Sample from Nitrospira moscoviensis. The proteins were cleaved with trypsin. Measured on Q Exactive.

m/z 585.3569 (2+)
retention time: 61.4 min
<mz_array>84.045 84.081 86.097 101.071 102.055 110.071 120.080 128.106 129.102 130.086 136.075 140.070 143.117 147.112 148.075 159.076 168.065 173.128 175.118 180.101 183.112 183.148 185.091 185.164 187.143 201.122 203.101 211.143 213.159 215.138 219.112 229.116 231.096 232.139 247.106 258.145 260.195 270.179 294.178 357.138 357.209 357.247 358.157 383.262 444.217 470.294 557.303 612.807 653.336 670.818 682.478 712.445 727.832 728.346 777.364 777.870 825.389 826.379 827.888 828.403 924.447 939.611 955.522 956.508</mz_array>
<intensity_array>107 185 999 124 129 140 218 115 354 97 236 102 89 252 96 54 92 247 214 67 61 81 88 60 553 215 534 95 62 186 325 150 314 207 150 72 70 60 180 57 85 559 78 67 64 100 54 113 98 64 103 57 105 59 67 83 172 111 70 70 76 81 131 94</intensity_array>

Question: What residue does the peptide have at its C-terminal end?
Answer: Lysine [K].

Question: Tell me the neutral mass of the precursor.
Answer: Evaluating 2 × (m/z − 1.00728) gives 1168.699 Da.

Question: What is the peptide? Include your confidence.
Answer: TESGIVIIPLK [very high, 99%]

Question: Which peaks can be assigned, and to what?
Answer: immonium E-H2O (84.045); immonium K-NH3 (84.081); immonium L/I (86.097); immonium E (102.055); y1-H2O (129.102); y1-NH3 (130.086); y1 (147.112); a2 (203.101); b2 (231.096); int. SGI (258.145); y2 (260.195); int. GIV (270.179); b4-H2O (357.138); int. SGIV (357.209); y3 (357.247); int. GIVI (383.262); y6 (682.478); y9 (939.611)

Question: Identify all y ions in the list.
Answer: y1, y2, y3, y6 and y9.

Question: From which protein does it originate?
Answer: Peptidyl-prolyl cis-trans isomerase (fkpA, A0A0K2GB55), residues 117 to 127.

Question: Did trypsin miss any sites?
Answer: No site was missed.